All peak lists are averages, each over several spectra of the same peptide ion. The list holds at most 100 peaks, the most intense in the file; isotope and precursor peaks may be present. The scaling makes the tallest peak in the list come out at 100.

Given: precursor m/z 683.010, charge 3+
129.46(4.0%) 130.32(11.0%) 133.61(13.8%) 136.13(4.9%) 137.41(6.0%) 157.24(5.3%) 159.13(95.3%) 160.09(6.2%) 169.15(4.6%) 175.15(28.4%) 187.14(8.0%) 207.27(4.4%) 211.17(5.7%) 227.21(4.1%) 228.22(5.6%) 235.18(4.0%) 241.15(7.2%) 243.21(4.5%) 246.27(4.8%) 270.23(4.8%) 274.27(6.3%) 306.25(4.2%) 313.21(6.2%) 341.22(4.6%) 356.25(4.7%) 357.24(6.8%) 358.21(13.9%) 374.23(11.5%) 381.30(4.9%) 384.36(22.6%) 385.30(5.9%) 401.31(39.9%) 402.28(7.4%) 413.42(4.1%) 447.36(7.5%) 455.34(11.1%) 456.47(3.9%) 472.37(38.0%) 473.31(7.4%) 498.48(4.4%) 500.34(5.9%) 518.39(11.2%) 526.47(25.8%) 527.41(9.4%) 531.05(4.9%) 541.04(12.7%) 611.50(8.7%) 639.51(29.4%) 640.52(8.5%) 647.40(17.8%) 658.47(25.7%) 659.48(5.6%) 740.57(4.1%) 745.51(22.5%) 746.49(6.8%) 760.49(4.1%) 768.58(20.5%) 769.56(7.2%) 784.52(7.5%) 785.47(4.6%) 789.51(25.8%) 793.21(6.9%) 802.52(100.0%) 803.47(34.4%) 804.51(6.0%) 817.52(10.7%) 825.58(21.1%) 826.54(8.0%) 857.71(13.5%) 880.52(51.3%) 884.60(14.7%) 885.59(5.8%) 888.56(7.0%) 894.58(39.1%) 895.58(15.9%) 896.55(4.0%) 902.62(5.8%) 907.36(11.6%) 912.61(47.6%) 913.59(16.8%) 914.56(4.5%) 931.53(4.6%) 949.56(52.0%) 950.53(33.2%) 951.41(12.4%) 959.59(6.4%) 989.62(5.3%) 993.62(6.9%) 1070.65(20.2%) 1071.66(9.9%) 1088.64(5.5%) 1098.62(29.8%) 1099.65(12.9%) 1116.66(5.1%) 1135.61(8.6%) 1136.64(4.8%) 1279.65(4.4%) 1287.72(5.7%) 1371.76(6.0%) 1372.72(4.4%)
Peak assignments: 175.15 (y1 +R); 401.31 (y3 +PE); 472.37 (y4 +A); 658.47 (y5 +W); 745.51 (y6 +S); 802.52 (y7 +G); 949.56 (y8 +F); 1135.61 (y9 +W); 1279.65 (y11 +GS); 384.36 (b3 +RNI); 455.34 (b4 +A); 526.47 (b5 +A); 639.51 (b6 +I); 768.58 (b7 +E); 825.58 (b8 +G); 413.42 (b8++); 912.61 (b9 +S); 1098.62 (b10 +W); 157.24 (y1-H2O); 784.52 (y7-H2O); 931.53 (y8-H2O); 894.58 (b9-H2O); 541.04 (b10-H2O++); 1371.76 (b13-H2O); 243.21 (a2); 498.48 (a5); 611.50 (a6); 740.57 (a7); 159.13 (W immonium); 385.30 (b3 M+1); 402.28 (y3 M+1); 456.47 (b4 M+1); 473.31 (y4 M+1); 527.41 (b5 M+1); 659.48 (y5 M+1); 746.49 (y6 M+1); 769.56 (b7 M+1); 803.47 (y7 M+1); 826.54 (b8 M+1); 895.58 (b9-H2O M+1); 913.59 (b9 M+1); 950.53 (y8 M+1); 1099.65 (b10 M+1); 1136.64 (y9 M+1); 1372.72 (b13-H2O M+1)
Likeliest peptide: RNIAAIEGSWFGSWAPER
Estimated confidence: 0.99
Mods: none; Elemental formula: C93H135N27O26; Monoisotopic mass: 2046.0072 Da; Intensity explained: 66%

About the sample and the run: Source species: Zea mays. Tandem mass spectra were obtained by HCD. Fragment tolerance: 0.5 m/z.